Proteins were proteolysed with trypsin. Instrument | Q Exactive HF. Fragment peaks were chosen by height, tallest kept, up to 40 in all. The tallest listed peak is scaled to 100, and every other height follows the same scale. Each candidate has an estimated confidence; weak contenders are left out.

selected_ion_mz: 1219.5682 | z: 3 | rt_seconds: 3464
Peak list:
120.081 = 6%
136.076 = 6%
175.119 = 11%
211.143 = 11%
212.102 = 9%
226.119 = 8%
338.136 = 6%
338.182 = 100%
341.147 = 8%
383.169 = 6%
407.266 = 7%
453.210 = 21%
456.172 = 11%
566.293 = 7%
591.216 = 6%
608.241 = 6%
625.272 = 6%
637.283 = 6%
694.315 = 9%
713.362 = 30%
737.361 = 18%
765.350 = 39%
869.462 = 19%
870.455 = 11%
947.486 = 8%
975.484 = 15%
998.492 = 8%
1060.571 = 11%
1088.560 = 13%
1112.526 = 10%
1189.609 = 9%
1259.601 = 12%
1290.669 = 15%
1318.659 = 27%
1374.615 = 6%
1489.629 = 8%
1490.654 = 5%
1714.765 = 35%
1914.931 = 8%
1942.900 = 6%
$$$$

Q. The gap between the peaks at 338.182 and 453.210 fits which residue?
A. Gap: 115.028 | Match: aspartate (D) | Residue mass: 115.027

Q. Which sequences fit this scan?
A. TRESYGAPLLTEPNNGNGAPQDDFNEGVFIDYR (99%)

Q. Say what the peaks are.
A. y1 (175.119), y2 (338.182), y3 (453.210), y4 (566.293), y5 (713.362), y7 (869.462), y8 (998.492), y9 (1112.526), y10 (1259.601), y11 (1374.615), y14 (1714.765), b5 (637.283), b6 (694.315), b7 (765.350), b9 (975.484), b10 (1088.560), b11 (1189.609), b12 (1318.659), b19 (1942.900), a9 (947.486), a10 (1060.571), a12 (1290.669), a19 (1914.931), internal PL (211.143), internal PN (212.102), internal PQ (226.119), internal EPN (341.147), internal PNNG (383.169), internal PQDD (456.172), Imm-F (120.081), Imm-Y (136.076)

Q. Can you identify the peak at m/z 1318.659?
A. The peak at m/z 1318.659 is assigned to b12, which represents the first 12 residues (TRESYGAPLLTE), charge 1+.

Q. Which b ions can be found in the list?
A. b5, b6, b7, b9, b10, b11, b12 and b19.